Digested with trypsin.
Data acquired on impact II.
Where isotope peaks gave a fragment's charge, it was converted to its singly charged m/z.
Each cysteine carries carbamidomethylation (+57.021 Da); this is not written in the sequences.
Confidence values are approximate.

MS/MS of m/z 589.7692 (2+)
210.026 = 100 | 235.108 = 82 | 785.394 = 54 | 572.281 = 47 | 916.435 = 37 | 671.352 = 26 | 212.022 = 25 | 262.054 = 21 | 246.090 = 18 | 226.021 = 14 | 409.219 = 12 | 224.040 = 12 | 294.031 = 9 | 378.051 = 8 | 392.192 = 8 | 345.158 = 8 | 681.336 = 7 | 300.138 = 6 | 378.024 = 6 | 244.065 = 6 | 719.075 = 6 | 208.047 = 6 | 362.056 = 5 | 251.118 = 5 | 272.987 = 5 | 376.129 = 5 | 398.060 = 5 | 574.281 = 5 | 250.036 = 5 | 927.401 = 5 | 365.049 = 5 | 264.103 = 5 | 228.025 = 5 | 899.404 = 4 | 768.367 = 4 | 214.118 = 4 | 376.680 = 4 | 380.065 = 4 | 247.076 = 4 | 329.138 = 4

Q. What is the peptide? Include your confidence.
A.
* DFMNVYYAR 0.99

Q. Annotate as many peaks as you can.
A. 235.108: a2, 785.394: y6, 572.281: y4, 916.435: y7, 671.352: y5, 246.090: int(MN), 409.219: y3, 392.192: y3-NH3, 345.158: int(MNV), 376.129: b3-H2O, 899.404: y7-NH3, 768.367: y6-NH3, 214.118: int(NV)

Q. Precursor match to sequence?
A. Theory gives m/z 589.7686; the error is then +1.0 ppm.